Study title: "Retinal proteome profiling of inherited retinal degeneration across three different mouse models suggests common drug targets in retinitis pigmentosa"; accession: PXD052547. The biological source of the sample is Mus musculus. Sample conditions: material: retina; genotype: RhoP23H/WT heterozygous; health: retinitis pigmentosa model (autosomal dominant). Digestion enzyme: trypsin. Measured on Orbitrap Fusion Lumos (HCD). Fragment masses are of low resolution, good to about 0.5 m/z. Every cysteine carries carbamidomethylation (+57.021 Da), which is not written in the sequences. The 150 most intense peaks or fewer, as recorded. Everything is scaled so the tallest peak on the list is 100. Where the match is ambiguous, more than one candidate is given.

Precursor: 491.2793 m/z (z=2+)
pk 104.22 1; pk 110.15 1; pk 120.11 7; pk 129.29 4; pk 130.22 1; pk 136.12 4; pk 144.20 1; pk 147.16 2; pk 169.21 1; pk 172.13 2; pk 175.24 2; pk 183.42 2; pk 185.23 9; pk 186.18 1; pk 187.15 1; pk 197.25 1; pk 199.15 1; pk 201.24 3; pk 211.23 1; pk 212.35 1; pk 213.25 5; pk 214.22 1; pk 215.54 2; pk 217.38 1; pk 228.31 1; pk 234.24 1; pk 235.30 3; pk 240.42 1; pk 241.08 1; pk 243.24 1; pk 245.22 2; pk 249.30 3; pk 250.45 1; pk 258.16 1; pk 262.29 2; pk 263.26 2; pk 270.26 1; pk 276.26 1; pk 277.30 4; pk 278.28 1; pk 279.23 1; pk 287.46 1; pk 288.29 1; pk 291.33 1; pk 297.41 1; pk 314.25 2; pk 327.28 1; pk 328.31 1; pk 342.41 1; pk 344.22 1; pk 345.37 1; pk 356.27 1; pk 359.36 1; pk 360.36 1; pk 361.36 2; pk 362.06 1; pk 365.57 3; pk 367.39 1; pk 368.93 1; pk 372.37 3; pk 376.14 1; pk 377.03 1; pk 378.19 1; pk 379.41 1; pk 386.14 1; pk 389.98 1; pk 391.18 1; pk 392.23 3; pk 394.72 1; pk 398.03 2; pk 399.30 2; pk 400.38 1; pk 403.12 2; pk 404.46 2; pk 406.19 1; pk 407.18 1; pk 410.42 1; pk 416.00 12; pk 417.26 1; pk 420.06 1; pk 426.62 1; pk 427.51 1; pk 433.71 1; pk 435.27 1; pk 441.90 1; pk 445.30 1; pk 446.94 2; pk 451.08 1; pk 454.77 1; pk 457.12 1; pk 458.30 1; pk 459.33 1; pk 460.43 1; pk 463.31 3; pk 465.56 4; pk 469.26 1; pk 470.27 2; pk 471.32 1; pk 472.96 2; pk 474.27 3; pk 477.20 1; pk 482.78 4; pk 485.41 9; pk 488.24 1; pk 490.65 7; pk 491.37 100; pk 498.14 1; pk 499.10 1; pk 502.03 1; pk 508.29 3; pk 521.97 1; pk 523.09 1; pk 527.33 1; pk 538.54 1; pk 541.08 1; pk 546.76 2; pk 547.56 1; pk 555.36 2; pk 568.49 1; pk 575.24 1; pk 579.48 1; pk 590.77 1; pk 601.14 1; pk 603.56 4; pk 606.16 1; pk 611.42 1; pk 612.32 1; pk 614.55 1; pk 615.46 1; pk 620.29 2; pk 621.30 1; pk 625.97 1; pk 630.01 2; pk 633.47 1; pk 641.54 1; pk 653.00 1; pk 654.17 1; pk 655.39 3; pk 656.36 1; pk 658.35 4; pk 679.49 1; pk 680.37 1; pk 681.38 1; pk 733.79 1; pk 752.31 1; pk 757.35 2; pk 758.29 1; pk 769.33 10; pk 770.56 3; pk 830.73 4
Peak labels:
y4: 508.29
y5: 655.39
y6: 769.33
b2: 213.25
b3: 327.28
b4: 474.27
y3-NH3: 344.22
a2: 185.23
imm(F): 120.11
y5 M+1: 656.36
Interpretation: LVNFFVSR [99%]
PTMs: none
Formula: C47H72N12O11
Precursor mass error: -0.3 ppm
Backbone bonds with an ion: 3 of 7
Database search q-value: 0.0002
Protein match: WD repeat domain 17 (Wdr17, E9Q271)
Position in protein: 892-899
Observed mass: 980.544 Da
Order taken from the database: L1-V2, F5-R8